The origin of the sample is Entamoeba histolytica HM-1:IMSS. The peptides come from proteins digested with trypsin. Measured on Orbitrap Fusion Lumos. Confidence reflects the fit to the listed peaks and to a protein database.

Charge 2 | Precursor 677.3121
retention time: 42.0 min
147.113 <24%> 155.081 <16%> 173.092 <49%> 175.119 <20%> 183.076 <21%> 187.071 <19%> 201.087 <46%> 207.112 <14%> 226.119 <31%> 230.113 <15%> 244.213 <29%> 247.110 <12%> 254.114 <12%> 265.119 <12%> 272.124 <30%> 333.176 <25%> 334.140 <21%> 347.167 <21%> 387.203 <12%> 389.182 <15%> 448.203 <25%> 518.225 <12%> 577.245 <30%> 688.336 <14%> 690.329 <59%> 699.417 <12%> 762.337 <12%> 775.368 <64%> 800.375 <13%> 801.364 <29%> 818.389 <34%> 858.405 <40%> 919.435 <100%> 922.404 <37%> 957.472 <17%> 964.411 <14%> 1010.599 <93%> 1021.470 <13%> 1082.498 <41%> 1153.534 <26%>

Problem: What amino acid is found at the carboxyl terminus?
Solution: Lysine, written K.

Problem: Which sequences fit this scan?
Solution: EAAYTQLEDGEK (confidence 0.99)

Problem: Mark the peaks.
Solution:
147.113 y1 +K
333.176 y3 +GE
448.203 y4 +D
577.245 y5 +E
690.329 y6 +L
818.389 y7 +Q
919.435 y8 +T
1082.498 y9 +Y
1153.534 y10 +A
201.087 b2 +EA
272.124 b3 +A
800.375 y7-H2O
801.364 y7-NH3
183.076 b2-H2O
254.114 b3-H2O
518.225 b5-H2O
173.092 a2
230.113 int TQ
265.119 int YT
Another precursor seems to contribute: EGFVM(ox)SNNIGDR, charge 2, m/z 677.81; its peaks: y1 175.119, b2 187.071, b3 334.140, y3 347.167, y6 688.336, y7 775.368, y8 922.404, y9 1021.470